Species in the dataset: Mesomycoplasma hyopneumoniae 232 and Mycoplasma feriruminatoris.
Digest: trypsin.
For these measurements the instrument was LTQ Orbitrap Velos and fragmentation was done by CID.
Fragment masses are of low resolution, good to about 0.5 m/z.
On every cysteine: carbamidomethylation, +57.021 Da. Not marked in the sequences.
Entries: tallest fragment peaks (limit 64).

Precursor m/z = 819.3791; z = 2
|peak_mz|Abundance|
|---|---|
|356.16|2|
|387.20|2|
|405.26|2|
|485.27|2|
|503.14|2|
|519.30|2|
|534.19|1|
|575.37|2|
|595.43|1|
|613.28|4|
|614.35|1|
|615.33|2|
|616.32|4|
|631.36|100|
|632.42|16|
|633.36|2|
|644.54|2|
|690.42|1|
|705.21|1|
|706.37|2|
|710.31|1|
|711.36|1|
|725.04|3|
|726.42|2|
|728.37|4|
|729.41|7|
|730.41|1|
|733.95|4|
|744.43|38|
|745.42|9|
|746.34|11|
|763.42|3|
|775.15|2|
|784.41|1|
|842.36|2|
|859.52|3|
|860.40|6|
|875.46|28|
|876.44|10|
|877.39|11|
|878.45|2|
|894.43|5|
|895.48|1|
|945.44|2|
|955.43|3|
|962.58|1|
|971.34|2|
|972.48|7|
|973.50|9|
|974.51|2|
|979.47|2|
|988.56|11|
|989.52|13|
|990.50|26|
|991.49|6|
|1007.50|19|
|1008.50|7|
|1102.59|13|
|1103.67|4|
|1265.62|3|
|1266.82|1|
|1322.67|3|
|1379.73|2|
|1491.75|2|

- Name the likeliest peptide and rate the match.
  GNSGGYNLMLPEEEK [99%]

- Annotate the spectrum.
  405.26 is y3 | 631.36 is y5 | 744.43 is y6 | 875.46 is y7 | 988.56 is y8 | 1102.59 is y9 | 1265.62 is y10 | 1322.67 is y11 | 1379.73 is y12 | 733.95 is y13++ | 763.42 is b8 | 894.43 is b9 | 1007.50 is b10 | 613.28 is y5-H2O | 726.42 is y6-H2O | 725.04 is y13-H2O++ | 356.16 is b5-NH3 | 746.34 is b8-NH3 | 877.39 is b9-NH3 | 989.52 is b10-H2O | 990.50 is b10-NH3 | 979.47 is a10 | 632.42 is y5 M+1 | 878.45 is b9-NH3 M+1 | 895.48 is b9 M+1 | 991.49 is b10-NH3 M+1 | 1008.50 is b10 M+1 | 1103.67 is y9 M+1 | 1266.82 is y10 M+1

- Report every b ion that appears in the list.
  b8, b9 and b10.